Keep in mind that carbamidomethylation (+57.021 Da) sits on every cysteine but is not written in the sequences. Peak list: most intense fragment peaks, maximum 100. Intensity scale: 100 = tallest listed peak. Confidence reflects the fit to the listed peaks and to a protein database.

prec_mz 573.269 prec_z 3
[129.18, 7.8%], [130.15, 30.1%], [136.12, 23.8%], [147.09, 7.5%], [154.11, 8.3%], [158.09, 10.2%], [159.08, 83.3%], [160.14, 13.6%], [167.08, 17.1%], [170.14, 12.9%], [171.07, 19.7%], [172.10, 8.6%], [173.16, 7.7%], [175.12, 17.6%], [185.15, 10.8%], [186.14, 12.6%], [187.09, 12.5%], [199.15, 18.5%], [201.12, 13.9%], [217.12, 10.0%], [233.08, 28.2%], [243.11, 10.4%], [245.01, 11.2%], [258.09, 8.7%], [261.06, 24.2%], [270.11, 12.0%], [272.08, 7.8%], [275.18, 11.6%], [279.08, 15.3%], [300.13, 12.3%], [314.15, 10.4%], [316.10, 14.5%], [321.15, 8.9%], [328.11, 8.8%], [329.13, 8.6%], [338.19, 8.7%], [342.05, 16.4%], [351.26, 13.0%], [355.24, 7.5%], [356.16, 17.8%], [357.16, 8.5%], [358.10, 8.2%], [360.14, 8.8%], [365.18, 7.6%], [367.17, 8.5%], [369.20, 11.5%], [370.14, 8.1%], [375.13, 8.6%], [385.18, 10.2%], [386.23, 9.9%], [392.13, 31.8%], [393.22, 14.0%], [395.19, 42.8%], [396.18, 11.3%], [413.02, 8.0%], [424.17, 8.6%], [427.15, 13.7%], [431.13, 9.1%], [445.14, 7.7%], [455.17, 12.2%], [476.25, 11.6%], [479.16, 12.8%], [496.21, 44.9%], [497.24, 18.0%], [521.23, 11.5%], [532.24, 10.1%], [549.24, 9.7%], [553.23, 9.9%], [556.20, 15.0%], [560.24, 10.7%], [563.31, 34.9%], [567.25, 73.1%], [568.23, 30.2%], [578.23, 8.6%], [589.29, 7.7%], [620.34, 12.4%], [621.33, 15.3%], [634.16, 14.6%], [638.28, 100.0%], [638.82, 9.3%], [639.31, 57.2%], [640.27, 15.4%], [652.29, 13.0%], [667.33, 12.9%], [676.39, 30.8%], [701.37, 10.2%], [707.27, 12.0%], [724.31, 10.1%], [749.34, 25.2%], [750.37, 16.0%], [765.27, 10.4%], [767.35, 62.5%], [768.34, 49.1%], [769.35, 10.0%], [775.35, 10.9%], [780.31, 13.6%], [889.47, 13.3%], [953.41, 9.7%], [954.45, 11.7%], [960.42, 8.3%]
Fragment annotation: y1 +R at 175.12, y2 +Y at 338.19, y3 +G at 395.19, y4 +T at 496.21, y5 +A at 567.25, y6 +A at 638.28, y7 +E at 767.35, y8 +W at 953.41, b2 +EM at 261.06, b5 +IYD at 652.29, b6 +L at 765.27, b7²⁺ +W at 476.25, y1-NH3 at 158.09, y2-NH3 at 321.15, y4-NH3 at 479.16, y5-H2O at 549.24, b3-H2O at 356.16, a2 at 233.08, Y immonium at 136.12, W immonium at 159.08, y3 M+1 at 396.18, y4 M+1 at 497.24, y5 M+1 at 568.23
Likeliest peptide: EMIYDLWEAATGYR - 99%
Molecular formula: C78H112N18O24S
Explained intensity: 39%
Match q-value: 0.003
Species: Trichodesmium erythraeum
Order not fixed by the main ion series: E1-M2, I3-D5

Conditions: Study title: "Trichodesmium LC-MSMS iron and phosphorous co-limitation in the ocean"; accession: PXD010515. The biological material was derived from Trichodesmium erythraeum IMS101. Proteins were subjected to digestion with trypsin. Instrument: Orbitrap Fusion. Expect fragment mass errors of up to 0.5 m/z.